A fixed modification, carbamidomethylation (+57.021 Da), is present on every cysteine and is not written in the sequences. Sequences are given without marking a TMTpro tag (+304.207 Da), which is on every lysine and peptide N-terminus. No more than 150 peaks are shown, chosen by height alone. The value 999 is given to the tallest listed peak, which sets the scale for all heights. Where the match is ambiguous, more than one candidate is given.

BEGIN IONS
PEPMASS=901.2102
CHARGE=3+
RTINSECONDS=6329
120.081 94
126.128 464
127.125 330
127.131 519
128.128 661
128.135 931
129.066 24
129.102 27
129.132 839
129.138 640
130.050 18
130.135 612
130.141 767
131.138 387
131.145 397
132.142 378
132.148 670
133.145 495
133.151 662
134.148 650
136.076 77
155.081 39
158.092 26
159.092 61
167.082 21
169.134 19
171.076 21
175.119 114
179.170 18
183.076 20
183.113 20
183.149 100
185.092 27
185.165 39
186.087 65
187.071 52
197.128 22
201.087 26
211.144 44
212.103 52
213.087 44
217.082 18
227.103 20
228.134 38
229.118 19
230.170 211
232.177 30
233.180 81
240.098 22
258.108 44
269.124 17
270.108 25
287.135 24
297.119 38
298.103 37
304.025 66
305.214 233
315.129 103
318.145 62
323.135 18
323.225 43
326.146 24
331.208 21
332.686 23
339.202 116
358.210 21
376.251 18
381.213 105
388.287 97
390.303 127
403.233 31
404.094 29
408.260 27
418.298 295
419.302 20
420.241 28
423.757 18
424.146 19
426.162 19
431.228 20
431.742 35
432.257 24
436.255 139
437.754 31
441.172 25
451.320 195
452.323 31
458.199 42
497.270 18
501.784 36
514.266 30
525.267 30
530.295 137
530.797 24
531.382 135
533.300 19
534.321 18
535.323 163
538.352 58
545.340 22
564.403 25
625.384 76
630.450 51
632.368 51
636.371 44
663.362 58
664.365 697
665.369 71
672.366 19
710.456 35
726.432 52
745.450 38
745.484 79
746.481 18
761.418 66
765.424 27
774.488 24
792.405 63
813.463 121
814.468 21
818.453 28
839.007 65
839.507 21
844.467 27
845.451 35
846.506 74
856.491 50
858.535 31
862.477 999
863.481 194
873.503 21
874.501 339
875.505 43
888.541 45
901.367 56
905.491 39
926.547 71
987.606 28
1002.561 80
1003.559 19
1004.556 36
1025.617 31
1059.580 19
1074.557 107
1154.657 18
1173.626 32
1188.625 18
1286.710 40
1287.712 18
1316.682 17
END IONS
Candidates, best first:
1. IIVDELKQEVISTSSK (confidence 0.99)
Mods: only the fixed ones
Monoisotopic mass: 2700.6095 Da
Precursor mass error: -0.3 ppm
Bond coverage: 14 of 15
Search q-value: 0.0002
Neutral mass: 2700.609 Da
Residues whose order the peaks leave open: E5-L6
Matched peaks:
451.320 y(1)
538.352 y(2)
625.384 y(3)
726.432 y(4)
813.463 y(5)
926.547 y(6)
1025.617 y(7)
1154.657 y(8)
418.298 b(1)
531.382 b(2)
630.450 b(3)
745.484 b(4)
987.606 b(6)
710.456 b(7)++
774.488 b(8)++
839.007 b(9)++
888.541 b(10)++
390.303 a(1)
305.214 intact tag
126.128 reporter ion
127.125 reporter ion
127.131 reporter ion
128.128 reporter ion
128.135 reporter ion
129.132 reporter ion
129.138 reporter ion
130.135 reporter ion
130.141 reporter ion
131.138 reporter ion
131.145 reporter ion
132.142 reporter ion
132.148 reporter ion
133.145 reporter ion
133.151 reporter ion
134.148 reporter ion
419.302 b(1) iso1
452.323 y(1) iso1
746.481 b(4) iso1
814.468 y(5) iso1
839.507 b(9)++ iso1

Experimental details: The sample was taken from Rattus norvegicus. Conditions of this sample: strain: Wistar (RjHan:WI), male; material: liver; fraction: 2. Proteolytic enzyme: trypsin. How were the spectra acquired? On Q Exactive HF, using HCD.